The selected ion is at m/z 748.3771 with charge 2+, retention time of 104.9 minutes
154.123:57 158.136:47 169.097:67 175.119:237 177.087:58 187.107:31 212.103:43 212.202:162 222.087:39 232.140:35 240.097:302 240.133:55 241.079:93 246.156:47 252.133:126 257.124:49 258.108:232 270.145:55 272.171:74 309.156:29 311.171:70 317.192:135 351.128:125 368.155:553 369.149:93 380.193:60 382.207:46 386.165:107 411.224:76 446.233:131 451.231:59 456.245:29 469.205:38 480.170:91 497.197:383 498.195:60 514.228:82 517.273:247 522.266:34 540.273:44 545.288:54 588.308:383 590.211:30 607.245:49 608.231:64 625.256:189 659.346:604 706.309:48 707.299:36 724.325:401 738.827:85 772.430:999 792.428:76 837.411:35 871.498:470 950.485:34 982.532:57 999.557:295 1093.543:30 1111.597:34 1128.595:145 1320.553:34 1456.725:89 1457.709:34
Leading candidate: [Gln->pyro-Glu]-QQQEQVLAAAEAAR [99%]
Modified residues: cyclisation to pyroglutamate on the N-terminus | Molecular formula: C62H102N20O23 | Theoretical neutral mass: 1494.7427 Da | Backbone bonds with an ion: 12 of 13 | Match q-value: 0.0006 | Organism: Chlamydomonas reinhardtii | Precursor neutral mass: 1494.740 Da | Stretches of unproven order: Q1-Q2
Annotated peaks:
154.123 57 unassigned
158.136 47 unassigned
169.097 67 unassigned
175.119 237 y1
177.087 58 unassigned
187.107 31 unassigned
212.103 43 a2
212.202 162 unassigned
222.087 39 b2-H2O
232.140 35 unassigned
240.097 302 b2
240.133 55 unassigned
241.079 93 unassigned
246.156 47 y2
252.133 126 unassigned
257.124 49 int(QQ)
258.108 232 int(QE)
270.145 55 unassigned
272.171 74 unassigned
309.156 29 unassigned
311.171 70 unassigned
317.192 135 y3
351.128 125 b3-NH3
368.155 553 b3
369.149 93 unassigned
380.193 60 unassigned
382.207 46 unassigned
386.165 107 int(QQE)
411.224 76 unassigned
446.233 131 y4
451.231 59 unassigned
456.245 29 unassigned
469.205 38 a4
480.170 91 b4-NH3
497.197 383 b4
498.195 60 unassigned
514.228 82 int(QQEQ)
517.273 247 y5
522.266 34 unassigned
540.273 44 unassigned
545.288 54 unassigned
588.308 383 y6
590.211 30 unassigned
607.245 49 b5-H2O
608.231 64 b5-NH3
625.256 189 b5
659.346 604 y7
706.309 48 b6-H2O
707.299 36 b6-NH3
724.325 401 b6
738.827 85 unassigned
772.430 999 y8
792.428 76 unassigned
837.411 35 b7
871.498 470 y9
950.485 34 unassigned
982.532 57 y10-NH3
999.557 295 y10
1093.543 30 unassigned
1111.597 34 unassigned
1128.595 145 y11
1320.553 34 unassigned
1456.725 89 unassigned
1457.709 34 unassigned

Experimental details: The sample is from Chlamydomonas reinhardtii. Experimental condition: material: cells; extract: N-terminal peptides enriched by strong cation exchange; mix: wild type (light label) and metacaspase mutant (heavy label). Protease: trypsin. Note that the data were acquired on Q Exactive HF with HCD fragmentation.